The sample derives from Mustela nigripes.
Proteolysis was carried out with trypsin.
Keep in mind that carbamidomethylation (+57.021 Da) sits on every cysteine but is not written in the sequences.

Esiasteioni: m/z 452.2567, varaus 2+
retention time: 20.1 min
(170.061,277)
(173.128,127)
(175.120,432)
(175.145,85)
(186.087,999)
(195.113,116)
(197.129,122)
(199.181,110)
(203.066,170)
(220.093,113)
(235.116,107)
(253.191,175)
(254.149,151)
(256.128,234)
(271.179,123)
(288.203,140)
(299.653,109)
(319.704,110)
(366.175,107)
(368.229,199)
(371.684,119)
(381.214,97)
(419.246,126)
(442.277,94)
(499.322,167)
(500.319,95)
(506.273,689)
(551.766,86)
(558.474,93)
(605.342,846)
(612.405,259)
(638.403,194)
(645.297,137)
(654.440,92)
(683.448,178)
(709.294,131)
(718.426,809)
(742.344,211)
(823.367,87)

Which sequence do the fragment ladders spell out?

Taking the precursor at m/z 452.2567 with its charge of 2+, we get a neutral mass of 902.499 Da.

With water plus a proton (19.018) as the starting point, the y ladder from the C-terminus reads:
y1 175.120: +156.102 = R
y2 288.203: +113.083 = L/I
y3 419.246: +131.043 = M
y4 506.273: +87.027 = S
y5 605.342: +99.069 = V
y6 718.426: +113.084 = L/I
Gap between the last y ion and the whole peptide (MH+): 185.08 = a gap consistent with A + N, or G + Q

So far the sequence reads [185.08 Da]LVSMLR, with masses in place of the unread parts. Any L could be I.

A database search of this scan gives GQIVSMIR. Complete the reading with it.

GQ weighs 185.080, for the gap of 185.08.
Calculated mass 902.501 Da; observed 902.499 Da.

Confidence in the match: confident, 99%
Peak assignments: 175.120 -> y1, 186.087 -> b2, 271.179 -> a3, 288.203 -> y2, 381.214 -> b4-NH3, 419.246 -> y3, 506.273 -> y4, 605.342 -> y5, 718.426 -> y6